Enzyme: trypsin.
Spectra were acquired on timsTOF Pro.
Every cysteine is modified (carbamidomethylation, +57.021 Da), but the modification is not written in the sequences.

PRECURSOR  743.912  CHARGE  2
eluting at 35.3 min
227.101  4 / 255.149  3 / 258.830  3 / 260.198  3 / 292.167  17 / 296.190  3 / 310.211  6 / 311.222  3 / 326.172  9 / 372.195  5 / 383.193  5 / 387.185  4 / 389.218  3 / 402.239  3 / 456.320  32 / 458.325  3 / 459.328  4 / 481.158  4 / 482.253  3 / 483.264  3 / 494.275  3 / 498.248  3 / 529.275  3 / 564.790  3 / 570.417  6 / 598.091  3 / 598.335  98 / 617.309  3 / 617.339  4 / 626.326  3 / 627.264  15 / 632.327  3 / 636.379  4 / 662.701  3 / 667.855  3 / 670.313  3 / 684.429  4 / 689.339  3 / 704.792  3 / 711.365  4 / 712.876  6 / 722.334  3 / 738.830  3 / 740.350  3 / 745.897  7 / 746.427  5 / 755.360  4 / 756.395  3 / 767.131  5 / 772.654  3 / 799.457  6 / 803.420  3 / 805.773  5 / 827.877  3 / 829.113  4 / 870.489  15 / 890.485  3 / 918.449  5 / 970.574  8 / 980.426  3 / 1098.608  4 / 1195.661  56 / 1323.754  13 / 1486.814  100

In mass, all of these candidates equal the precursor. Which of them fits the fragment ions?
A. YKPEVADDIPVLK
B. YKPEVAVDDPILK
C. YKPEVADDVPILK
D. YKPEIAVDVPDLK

Answer: A

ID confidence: very strong
Peak labels: 260.198 y2; 456.320 y4; 684.429 y6; 799.457 y7; 870.489 y8; 1098.608 y10; 1195.661 y11; 598.335 y11²⁺; 1323.754 y12; 292.167 b2; 389.218 b3; 617.339 b5; 564.790 b10²⁺; 372.195 b3-NH3; 1486.814 precursor; 227.101 internal PE; 310.211 internal IPV; 326.172 internal PEV; 627.264 internal PEVADD